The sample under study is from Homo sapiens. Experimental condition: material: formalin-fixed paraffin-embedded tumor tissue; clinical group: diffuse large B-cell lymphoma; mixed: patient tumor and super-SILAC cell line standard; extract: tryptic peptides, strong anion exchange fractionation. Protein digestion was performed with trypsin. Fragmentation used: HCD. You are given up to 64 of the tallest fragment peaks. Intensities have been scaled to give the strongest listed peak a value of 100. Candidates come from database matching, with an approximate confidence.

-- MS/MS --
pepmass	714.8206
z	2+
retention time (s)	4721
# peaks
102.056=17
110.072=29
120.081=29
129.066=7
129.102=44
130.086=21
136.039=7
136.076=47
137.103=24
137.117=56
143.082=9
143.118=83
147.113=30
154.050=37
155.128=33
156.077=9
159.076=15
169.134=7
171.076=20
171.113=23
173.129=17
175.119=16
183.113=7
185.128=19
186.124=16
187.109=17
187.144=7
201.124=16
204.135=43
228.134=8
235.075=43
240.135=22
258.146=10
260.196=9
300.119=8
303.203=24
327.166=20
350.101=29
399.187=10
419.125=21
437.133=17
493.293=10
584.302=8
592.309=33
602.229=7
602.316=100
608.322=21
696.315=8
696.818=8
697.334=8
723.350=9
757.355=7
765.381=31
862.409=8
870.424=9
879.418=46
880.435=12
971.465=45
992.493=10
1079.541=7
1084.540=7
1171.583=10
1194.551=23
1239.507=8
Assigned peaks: y1 at 147.11; y2 at 204.14; y3 at 303.20; y6 at 602.32; y7 at 765.38; y8 at 879.42; y9 at 992.49; y10 at 1079.54; y11 at 1194.55; b2 at 235.08; b3 at 350.10; b4 at 437.13; y1-H2O at 129.10; y1-NH3 at 130.09; y2-H2O at 186.12; y2-NH3 at 187.11; y6-H2O at 584.30; y8-NH3 at 862.41; b2-CH4SO at 171.08; b4-H2O at 419.13; internal PSD at 300.12; internal PSDV at 399.19; immonium Y at 136.08
Possible identities:
1. SM(ox)DSINYPSDVGK (99%)
Mods: oxidation on M2
Calculated monoisotopic mass: 1427.6239 Da
Error: +1.9 ppm
Intensity explained: 46%
Bond coverage: 9 of 12
From protein: Pleckstrin homology domain-containing family G member 1 (PLEKHG1, Q9ULL1)
Position in protein: 1192-1204
Residues the ladder does not order: S1-M2, P8-D10